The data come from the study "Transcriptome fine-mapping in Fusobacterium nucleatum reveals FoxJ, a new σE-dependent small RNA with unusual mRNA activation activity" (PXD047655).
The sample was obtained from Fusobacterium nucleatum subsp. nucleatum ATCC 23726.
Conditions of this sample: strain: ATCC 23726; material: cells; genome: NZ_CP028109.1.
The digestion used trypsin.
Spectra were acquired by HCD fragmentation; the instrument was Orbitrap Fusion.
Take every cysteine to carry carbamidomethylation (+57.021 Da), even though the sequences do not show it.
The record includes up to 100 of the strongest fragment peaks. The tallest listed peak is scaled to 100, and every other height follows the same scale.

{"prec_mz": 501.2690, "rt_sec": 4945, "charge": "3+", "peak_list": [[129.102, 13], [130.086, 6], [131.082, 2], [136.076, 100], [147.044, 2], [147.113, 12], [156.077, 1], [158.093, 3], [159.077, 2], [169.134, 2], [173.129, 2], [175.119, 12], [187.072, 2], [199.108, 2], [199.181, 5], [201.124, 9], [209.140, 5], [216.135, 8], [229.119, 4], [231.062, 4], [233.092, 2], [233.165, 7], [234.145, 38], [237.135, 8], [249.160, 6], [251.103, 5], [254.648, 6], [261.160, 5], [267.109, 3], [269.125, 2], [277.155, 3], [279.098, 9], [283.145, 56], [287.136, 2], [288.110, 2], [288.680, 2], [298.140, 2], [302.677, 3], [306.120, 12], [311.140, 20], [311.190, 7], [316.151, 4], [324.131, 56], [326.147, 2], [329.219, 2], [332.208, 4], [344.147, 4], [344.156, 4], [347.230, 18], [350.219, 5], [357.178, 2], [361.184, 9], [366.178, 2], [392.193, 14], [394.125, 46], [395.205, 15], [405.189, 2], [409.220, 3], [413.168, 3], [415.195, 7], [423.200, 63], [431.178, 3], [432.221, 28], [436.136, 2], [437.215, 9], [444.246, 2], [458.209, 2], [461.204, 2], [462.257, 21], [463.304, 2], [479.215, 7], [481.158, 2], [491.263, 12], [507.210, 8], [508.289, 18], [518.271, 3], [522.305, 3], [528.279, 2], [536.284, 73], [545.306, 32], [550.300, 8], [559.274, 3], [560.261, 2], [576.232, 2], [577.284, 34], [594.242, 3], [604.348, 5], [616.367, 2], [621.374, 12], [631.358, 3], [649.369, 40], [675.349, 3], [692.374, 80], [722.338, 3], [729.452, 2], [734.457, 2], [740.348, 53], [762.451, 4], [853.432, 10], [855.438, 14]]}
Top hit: GEHVLIIYDDLSK (0.99)
Modifications: none | Molecular formula: C68H108N16O22 | Error: +1.8 ppm | Bond coverage: 11 of 12 | Source protein: ATP synthase subunit alpha (atpA, Q8RGE0) | Taxon: Fusobacterium nucleatum | Measured neutral mass: 1500.785 Da | Residues the ladder does not order: G1-E2
Fragment ions:
* 136.076 = imm. Y
* 536.284 = b5
* 423.200 = b4
* 324.131 = b3
* 740.348 = y6
* 394.125 = int YDD
* 649.369 = b6
* 234.145 = y2
* 577.284 = y5
* 462.257 = y4
* 347.230 = y3
* 508.289 = a5
* 395.205 = a4
* 129.102 = y1-H2O
* 621.374 = a6
* 306.120 = b3-H2O
* 147.113 = y1
* 853.432 = y7
* 279.098 = int YD
* 201.124 = int LS
* 237.135 = int HV
* 216.135 = y2-H2O
* 507.210 = int IYDD
* 249.160 = int IY-CO
* 130.086 = y1-NH3
* 251.103 = int YD-CO
* 350.219 = int HVL
* 209.140 = int HV-CO
* 316.151 = int DLS
* 344.147 = int DDL
* 231.062 = int DD
* 762.451 = b7
* 229.119 = int DL
* 722.338 = y6-H2O
* 559.274 = y5-H2O
* 518.271 = b5-H2O
* 631.358 = b6-H2O
* 431.178 = int DDLS
* 267.109 = int EH
* 277.155 = int IY
* 405.189 = b4-H2O
* 159.077 = a2
* 366.178 = int EHV
* 187.072 = b2
* 298.140 = int DLS-H2O
* 463.304 = int HVLI
* 444.246 = y4-H2O
* 329.219 = y3-H2O
* 173.129 = int LS-CO
* 734.457 = a7
* 560.261 = y5-NH3
Probably co-isolated: FYFLAGER, charge 2, m/z 501.76; its peaks: y1 175.119, b2 311.140, y3 361.184, y4 432.221, b3 458.209, y5 545.306, y6 692.374, y7 855.438